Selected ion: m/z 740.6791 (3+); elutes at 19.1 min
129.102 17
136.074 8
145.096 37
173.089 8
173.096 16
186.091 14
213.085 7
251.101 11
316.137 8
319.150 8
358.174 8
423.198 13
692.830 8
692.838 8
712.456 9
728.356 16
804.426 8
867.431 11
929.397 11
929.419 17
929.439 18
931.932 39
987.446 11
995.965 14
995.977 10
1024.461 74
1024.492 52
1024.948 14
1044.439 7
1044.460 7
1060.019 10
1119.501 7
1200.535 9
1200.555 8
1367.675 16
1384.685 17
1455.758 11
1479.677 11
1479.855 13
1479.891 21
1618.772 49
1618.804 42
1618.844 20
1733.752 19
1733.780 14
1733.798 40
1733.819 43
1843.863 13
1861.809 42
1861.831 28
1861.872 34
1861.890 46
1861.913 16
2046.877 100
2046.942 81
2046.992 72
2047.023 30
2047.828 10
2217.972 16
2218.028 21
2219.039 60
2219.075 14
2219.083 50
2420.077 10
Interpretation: TAGQEDYAAIRDNYFRSGEG 99%
Modifications: none | Chemical formula: C94H138N28O35 | Monoisotopic mass: 2218.9879 Da | Mass error: +12.4 ppm | Bond coverage: 11 of 19 | Neutral mass: 2219.015 Da | Order taken from the database: A9-I10, N13-G20
Peak annotations: 1024.461: y18(2+), 1618.772: y14, 931.932: y16(2+), 145.096: a2, 1384.685: y12, 929.419: y8, 1367.675: y12-17, 728.356: y13(2+), 1024.948: y18(2+)+i, 995.965: y17(2+), 1733.780: y15, 987.446: y17-17(2+), 1455.758: y13, 867.431: y15(2+), 1060.019: y19(2+), 1200.535: y10, 358.174: b4, 136.074: immonium Y, 692.830: y12(2+), 173.089: b2, 1044.439: y9

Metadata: The biological material was derived from Homo sapiens. Experimental condition: run type: fraction series; strain: IHW09063; material: HLA-homozygous B lymphoblastoid cells; medium: RPMI with 15% fetal bovine serum and sodium pyruvate; extract: HLA-DQ-bound peptides (SPVL3 antibody affinity eluate); fraction: RP-HPLC fraction 20. These peptides were analyzed without prior protease digestion. Acquisition instrument: TripleTOF 5600.